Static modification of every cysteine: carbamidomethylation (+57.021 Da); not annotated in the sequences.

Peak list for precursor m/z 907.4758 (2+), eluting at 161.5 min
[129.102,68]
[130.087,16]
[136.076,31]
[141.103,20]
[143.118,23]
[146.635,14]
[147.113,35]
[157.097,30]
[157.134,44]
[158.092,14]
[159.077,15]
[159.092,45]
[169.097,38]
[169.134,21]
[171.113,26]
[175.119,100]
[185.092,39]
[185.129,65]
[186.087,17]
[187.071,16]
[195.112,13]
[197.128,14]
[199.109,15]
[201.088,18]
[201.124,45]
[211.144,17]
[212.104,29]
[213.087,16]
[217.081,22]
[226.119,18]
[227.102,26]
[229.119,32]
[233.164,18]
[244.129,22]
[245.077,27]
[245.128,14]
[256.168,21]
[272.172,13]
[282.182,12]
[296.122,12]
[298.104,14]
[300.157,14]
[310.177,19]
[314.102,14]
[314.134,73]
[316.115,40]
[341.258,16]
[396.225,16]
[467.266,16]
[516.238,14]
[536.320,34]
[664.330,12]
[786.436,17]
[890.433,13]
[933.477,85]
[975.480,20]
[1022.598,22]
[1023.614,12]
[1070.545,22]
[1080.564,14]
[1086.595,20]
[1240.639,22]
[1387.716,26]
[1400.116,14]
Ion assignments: 175.119 -> y1 +R, 536.320 -> y4 +ITF, 933.477 -> y8, 1070.545 -> y9 +H, 1240.639 -> y11 +GL, 1387.716 -> y12 +F, 185.092 -> b2 +SP, 314.134 -> b3 +E, 158.092 -> y1-17, 296.122 -> b3-18, 157.097 -> a2, 300.157 -> internal ADI
Best match: SPEIFGLHPNADITFR
Estimated confidence: 0.99
Chemical formula: C83H124N22O24
Calculated monoisotopic mass: 1812.9159 Da
Mass error: +11.7 ppm
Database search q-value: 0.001
Measured neutral mass: 1812.937 Da
Termini: one end was not made by the enzyme
Residues whose order the peaks leave open: S1-P2, G6-L7, P9-D12, I13-F15

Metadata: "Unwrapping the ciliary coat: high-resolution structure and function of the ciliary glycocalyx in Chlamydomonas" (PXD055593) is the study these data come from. Sample origin: Chlamydomonas reinhardtii. Recorded for this sample: strain: M32; genotype: wild type; material: isolated cilia. The peptides result from digestion with trypsin. Run on Q Exactive HF, fragmented with HCD.